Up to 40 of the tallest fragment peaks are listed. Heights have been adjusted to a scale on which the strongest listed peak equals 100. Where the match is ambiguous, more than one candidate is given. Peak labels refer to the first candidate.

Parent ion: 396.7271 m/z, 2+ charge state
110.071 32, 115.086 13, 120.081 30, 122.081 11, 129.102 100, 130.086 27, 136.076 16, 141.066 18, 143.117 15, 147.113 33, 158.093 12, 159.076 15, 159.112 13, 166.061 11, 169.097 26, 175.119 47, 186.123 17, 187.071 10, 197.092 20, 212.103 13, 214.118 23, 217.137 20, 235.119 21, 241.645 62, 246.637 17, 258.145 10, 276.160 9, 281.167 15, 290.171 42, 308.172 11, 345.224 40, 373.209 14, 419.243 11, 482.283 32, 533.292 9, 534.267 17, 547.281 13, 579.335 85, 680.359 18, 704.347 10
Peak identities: 175.12 is y1 +R | 345.22 is y3 +GI | 482.28 is y4 +H | 241.65 is y4^2+ | 579.34 is y5 +P | 290.17 is y5^2+ | 214.12 is b2 +VN | 158.09 is y1-NH3 | 197.09 is b2-NH3 | 186.12 is a2 | 212.10 is int. NP | 235.12 is int. PH | 308.17 is int. HGI | 110.07 is imm. H
Rank 1: VNPHGIR
ID confidence: uncertain
Not ruled out: VNPHGLR, uncertain
Precursor neutral mass: 791.440 Da

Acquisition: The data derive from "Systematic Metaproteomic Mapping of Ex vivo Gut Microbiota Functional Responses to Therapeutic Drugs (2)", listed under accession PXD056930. Sample details: organism: human gut metagenome; material: feces (ex vivo cultured gut microbiota). Protease used: trypsin. Data were collected with HCD fragmentation on Orbitrap Exploris 480.